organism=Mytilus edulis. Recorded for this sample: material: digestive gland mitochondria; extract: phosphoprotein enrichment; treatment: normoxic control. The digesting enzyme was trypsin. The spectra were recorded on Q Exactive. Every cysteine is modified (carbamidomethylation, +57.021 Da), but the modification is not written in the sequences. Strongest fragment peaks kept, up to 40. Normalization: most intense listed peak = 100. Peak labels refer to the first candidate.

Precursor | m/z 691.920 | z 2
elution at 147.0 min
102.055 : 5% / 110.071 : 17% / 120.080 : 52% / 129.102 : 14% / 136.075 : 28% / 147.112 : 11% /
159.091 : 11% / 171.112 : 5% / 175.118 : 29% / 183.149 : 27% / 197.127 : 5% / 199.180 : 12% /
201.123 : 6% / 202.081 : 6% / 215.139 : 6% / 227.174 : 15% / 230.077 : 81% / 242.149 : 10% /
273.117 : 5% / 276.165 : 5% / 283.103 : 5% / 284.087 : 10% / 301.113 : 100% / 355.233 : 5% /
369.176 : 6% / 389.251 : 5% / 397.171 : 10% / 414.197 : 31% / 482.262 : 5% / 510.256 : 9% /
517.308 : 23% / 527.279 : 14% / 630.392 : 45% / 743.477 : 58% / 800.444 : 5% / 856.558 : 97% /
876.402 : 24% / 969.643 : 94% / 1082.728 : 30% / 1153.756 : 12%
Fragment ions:
m/z 175.118: y1
m/z 197.127: LT-H2O internal
m/z 199.180: LL-CO internal
m/z 202.081: a2
m/z 215.139: LT internal
m/z 227.174: LL internal
m/z 230.077: b2
m/z 242.149: IQ internal
m/z 273.117: a3
m/z 276.165: y2
m/z 283.103: b3-H2O
m/z 284.087: b3-NH3
m/z 301.113: b3
m/z 355.233: LIQ internal
m/z 389.251: y3
m/z 397.171: b4-NH3
m/z 414.197: b4
m/z 510.256: b5-NH3
m/z 517.308: y4
m/z 527.279: b5
m/z 630.392: y5
m/z 743.477: y6
m/z 856.558: y7
m/z 969.643: y8
m/z 1082.728: y9
m/z 1153.756: y10
Proposed peptide: NDALLLLIQLTR
Match confidence: 0.99
Next best: none in contention
Intensity explained: 77%
From protein: General vesicular transport factor p115 (MEDL_51634, A0A8S3U061)
Precursor neutral mass: 1381.825 Da
Residues the ladder does not order: N1-D2